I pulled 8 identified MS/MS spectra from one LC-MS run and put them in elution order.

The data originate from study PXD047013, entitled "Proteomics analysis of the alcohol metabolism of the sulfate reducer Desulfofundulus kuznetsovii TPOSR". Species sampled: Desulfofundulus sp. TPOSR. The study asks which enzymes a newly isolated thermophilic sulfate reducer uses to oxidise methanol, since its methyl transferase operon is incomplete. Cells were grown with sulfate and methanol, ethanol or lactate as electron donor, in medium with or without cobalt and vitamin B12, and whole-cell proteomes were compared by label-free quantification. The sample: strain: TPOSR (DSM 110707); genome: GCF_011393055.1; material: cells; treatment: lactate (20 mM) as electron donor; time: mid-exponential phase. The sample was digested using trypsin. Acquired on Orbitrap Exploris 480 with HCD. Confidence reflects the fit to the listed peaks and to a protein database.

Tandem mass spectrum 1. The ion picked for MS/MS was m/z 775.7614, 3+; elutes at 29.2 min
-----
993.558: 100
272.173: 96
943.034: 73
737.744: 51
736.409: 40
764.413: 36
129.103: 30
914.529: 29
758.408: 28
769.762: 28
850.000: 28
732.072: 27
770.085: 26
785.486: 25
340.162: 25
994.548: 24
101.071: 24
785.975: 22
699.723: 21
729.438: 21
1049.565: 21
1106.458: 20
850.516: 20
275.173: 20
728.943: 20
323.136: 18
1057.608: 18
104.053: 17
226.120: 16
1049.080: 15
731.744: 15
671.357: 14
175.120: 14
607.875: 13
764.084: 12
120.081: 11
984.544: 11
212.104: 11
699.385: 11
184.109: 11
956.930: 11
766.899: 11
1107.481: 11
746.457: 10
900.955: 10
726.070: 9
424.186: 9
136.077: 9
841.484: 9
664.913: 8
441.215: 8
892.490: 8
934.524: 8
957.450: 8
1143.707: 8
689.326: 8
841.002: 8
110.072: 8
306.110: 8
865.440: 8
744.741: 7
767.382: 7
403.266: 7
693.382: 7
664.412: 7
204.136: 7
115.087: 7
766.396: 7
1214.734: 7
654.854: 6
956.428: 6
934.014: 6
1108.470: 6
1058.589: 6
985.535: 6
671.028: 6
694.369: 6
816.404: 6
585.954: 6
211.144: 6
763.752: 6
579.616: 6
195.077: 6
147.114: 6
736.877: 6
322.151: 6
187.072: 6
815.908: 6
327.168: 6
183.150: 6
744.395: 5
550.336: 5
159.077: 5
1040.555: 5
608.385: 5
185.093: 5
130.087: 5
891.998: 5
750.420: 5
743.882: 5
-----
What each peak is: y1 147.114 | y2 204.136 | y3 275.173 | y4 403.266 | y5 550.336 | y7 746.457 | y11 1143.707 | y12 1214.734 | y12++ 607.875 | y13++ 664.412 | y14++ 728.943 | y15++ 785.486 | y16++ 850.000 | y17++ 914.529 | y18++ 943.034 | y19++ 993.558 | y20++ 1057.608 | y21+++ 737.744 | b2 212.104 | b3 340.162 | b4 441.215 | y1-H2O 129.103 | y1-NH3 130.087 | y7-NH3 729.438 | y16-H2O++ 841.002 | y16-NH3++ 841.484 | y18-H2O++ 934.014 | y18-NH3++ 934.524 | y19-H2O++ 984.544 | y20-NH3++ 1049.080 | b2-NH3 195.077 | b3-H2O 322.151 | b3-NH3 323.136 | b4-NH3 424.186 | a2 184.109 | parent-H2O+++ 769.762 | parent-NH3+++ 770.085 | internal TG 159.077 | internal GE 187.072 | internal PQ 226.120 | internal PQT 327.168 | imm Q 101.071 | imm F 120.081 | y13++ isotope 664.913
Best hit: NPQTGEEIEIAAARVPVFKAGK
Confidence in the match: secure, 99%

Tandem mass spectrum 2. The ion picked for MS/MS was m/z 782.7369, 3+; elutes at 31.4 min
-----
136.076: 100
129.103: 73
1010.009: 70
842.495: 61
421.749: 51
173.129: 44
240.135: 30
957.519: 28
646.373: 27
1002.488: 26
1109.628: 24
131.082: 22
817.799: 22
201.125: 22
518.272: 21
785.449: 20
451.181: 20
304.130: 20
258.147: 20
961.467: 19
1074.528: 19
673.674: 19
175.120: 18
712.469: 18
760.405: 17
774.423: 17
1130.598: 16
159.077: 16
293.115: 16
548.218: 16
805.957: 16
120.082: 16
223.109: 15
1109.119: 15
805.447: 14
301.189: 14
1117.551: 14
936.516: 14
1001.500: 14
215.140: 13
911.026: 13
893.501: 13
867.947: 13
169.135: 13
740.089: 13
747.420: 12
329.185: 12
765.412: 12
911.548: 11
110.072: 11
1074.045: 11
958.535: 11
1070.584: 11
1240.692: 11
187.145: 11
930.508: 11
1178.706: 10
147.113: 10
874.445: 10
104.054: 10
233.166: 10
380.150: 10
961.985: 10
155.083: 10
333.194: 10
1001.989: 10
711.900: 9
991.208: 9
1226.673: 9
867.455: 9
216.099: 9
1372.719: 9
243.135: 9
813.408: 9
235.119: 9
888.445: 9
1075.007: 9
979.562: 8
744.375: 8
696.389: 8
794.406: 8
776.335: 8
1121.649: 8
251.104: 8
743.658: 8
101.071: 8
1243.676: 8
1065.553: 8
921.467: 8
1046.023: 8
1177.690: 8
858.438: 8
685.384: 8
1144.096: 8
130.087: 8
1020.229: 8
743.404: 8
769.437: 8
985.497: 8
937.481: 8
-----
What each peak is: y1 175.120 | y7 760.405 | y8 874.445 | y10 1130.598 | y11 1243.676 | b2 201.125 | b3 258.147 | b4 329.185 | y15-NH3++ 858.438 | b3-H2O 240.135 | b16-H2O++ 813.408 | a2 173.129 | a4 301.189 | imm Q 101.071 | imm M 104.054 | imm F 120.082
Best hit: ISGAPGMFDVQIKQNGNLATER
Confidence in the match: probable, 90%

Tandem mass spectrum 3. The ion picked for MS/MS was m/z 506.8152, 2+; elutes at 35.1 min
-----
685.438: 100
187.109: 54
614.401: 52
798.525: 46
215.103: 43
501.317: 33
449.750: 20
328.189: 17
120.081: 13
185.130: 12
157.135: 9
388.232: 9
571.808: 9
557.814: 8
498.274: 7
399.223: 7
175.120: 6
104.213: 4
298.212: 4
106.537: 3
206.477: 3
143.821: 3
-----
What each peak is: y1 175.120 | y3 388.232 | y4 501.317 | y5 614.401 | y6 685.438 | y7 798.525 | b2 215.103 | b3 328.189 | b4 399.223 | a2 187.109 | internal IA-CO 157.135 | internal IA 185.130 | internal IAI 298.212
Best hit: DVIAILNVR
Confidence in the match: secure, 99%

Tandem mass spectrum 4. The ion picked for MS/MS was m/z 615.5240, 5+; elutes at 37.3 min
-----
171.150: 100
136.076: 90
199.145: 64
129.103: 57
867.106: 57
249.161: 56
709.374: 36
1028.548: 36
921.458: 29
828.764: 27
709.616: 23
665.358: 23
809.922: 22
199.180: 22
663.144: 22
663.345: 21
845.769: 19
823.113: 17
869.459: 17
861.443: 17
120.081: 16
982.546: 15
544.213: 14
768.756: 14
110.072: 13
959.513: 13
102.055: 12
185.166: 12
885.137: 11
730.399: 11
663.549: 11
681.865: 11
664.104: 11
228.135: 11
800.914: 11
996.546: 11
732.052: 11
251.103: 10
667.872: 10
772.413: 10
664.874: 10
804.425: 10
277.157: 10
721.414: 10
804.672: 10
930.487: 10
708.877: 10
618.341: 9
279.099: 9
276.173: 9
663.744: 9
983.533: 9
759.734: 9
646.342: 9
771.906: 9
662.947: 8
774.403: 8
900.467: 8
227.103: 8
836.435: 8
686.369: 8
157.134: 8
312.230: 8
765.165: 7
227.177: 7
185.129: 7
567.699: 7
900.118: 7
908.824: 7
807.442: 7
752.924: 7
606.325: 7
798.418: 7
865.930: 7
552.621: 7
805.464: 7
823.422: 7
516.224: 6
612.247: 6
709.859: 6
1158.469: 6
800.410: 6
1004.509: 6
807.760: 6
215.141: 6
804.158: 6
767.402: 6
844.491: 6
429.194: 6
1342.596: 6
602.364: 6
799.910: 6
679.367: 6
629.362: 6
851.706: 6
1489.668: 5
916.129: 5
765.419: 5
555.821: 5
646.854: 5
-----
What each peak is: y7 798.418 | y8 869.459 | y9 982.546 | y10++ 555.821 | y11++ 629.362 | y12++ 664.874 | y13++ 721.414 | y17++ 930.487 | y19++ 1028.548 | y23+++ 828.764 | y24+++ 867.106 | y25+++ 921.458 | b2 199.145 | b3 312.230 | y1-H2O 129.103 | y6-H2O 709.374 | y8-CH4SO 805.464 | y19-CH4SO++ 996.546 | a2 171.150 | imm E 102.055 | imm H 110.072 | imm F 120.081 | imm Y 136.076
Best hit: VVLYDGSFHPVDSSELAFKIAASM[Oxidation]AFKK
Confidence in the match: probable, 90%

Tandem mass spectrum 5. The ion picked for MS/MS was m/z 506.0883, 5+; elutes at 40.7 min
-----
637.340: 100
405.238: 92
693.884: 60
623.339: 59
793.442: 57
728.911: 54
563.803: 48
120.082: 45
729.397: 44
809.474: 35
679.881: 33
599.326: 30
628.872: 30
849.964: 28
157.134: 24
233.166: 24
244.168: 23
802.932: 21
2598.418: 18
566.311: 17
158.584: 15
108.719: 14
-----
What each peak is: y2 244.168 | y5 599.326 | y7 809.474 | y7++ 405.238 | b10++ 563.803 | b11++ 637.340 | b12++ 693.884 | b13++ 729.397 | b14++ 802.932 | b5-NH3 623.339 | internal PLAFH 566.311 | imm F 120.082
Best hit: LRELQDRTGGFLAFIPLAFHPK
Confidence in the match: probable, 90%

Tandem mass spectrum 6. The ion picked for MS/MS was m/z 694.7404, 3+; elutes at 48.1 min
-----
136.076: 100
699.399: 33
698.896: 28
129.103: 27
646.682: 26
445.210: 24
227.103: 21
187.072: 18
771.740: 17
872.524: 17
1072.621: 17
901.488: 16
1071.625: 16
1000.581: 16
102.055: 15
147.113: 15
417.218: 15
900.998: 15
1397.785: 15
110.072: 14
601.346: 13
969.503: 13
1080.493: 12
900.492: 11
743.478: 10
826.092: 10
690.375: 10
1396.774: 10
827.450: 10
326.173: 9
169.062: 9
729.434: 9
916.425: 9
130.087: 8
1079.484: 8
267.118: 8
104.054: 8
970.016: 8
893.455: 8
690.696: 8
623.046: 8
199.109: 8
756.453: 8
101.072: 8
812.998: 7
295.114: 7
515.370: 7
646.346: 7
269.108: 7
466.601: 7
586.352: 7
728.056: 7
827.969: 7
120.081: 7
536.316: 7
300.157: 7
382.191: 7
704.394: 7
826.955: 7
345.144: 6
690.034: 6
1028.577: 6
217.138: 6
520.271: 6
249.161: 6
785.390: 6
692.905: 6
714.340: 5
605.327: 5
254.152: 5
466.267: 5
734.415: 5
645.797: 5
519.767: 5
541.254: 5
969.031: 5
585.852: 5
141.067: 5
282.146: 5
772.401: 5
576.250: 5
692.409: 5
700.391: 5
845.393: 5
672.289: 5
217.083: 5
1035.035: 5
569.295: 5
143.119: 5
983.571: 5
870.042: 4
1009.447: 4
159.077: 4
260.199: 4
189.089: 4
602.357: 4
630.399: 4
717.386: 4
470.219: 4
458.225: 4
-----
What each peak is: y3 417.218 | y5 601.346 | y6 729.434 | y9 1028.577 | y12++ 692.409 | y13++ 756.453 | y14++ 812.998 | b2 217.083 | b3 345.144 | b4 458.225 | b6 699.399 | a2 189.089 | imm Q 101.072 | imm E 102.055 | y12++ isotope 692.905
Best hit: SEQLLKEILGELKALNQR
Confidence in the match: probable, 90%
Further peaks fit a co-eluting peptide: EGLYMIMHFNAAPEVAQELDRVLK [z=4] - y1 147.113 | b2 187.072 | y2 260.199 | b3 300.157 | y4 515.370 | y5 630.399 | y6 743.478 | y7 872.524 | y8 1000.581 | y9 1071.625

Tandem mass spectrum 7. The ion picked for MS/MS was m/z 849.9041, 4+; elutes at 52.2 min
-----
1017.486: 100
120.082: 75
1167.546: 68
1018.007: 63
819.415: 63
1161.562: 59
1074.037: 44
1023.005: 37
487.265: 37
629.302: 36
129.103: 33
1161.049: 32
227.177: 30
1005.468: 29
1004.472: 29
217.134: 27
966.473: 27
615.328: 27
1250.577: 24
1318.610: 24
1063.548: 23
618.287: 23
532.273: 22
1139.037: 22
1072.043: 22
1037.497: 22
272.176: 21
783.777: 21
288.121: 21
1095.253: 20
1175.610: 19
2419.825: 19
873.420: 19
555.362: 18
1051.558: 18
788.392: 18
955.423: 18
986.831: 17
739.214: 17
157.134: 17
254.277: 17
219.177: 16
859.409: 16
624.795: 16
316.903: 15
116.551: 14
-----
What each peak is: y2 272.176 | y4 487.265 | y5 615.328 | y7 819.415 | y8 966.473 | y9 1063.548 | y9++ 532.273 | y18++ 1074.037 | b6 629.302 | b8 873.420 | b19++ 1139.037 | b20++ 1167.546 | imm F 120.082
Best hit: NSGRVDPFFDDPFFRQFFGGPFGFQSQPR
Confidence in the match: probable, 90%

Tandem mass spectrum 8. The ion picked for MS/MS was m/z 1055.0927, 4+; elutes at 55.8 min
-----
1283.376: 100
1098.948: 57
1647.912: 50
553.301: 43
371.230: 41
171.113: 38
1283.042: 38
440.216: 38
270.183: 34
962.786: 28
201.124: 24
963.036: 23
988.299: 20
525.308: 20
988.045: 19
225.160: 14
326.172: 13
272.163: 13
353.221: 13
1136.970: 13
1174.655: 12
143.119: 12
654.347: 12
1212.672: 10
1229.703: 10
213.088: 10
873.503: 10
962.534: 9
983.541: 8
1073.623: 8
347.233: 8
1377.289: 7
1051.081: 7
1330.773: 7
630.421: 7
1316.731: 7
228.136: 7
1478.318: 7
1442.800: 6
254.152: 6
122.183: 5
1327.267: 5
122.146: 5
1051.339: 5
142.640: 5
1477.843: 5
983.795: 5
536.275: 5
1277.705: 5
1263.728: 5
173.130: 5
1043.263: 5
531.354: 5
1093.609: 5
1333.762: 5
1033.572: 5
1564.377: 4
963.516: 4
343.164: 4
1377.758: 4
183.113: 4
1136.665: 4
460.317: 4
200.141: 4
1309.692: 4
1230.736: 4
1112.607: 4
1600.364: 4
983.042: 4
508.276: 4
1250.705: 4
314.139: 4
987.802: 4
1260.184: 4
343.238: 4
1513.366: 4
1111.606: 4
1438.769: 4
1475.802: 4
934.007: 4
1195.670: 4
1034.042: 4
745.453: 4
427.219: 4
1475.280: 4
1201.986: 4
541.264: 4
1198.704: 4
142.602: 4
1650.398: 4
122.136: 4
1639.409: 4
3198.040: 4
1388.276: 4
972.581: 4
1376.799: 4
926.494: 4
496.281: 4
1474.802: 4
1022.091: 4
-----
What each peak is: y3 347.233 | y4 460.317 | y5 531.354 | y6 630.421 | y7 745.453 | y8 873.503 | y9 972.581 | y10 1073.623 | y12 1229.703 | y13 1330.773 | y22++ 1198.704 | y24++ 1327.267 | y25++ 1376.799 | y27++ 1477.843 | y28++ 1513.366 | y31++ 1647.912 | y31+++ 1098.948 | y32+++ 1136.665 | y33+++ 1174.655 | y35+++ 1250.705 | y36+++ 1283.042 | y37+++ 1316.731 | y37++++ 987.802 | b2 171.113 | b3 270.183 | b4 371.230 | y12-NH3 1212.672 | y31-NH3++ 1639.409 | b4-H2O 353.221 | b30-NH3++ 1564.377 | a2 143.119 | a4 343.238 | internal AVT-H2O 254.152 | internal AVT 272.163 | internal TPD 314.139 | internal PDI 326.172 | internal DIN 343.164 | internal TPDI 427.219 | internal PDIN 440.216 | internal PDINI 553.301 | y36+++ isotope 1283.376
Best hit: VAVTPDINIPATAAMVQEQVKNRVLEVTGVTVQDVAITVK
Confidence in the match: secure, 99%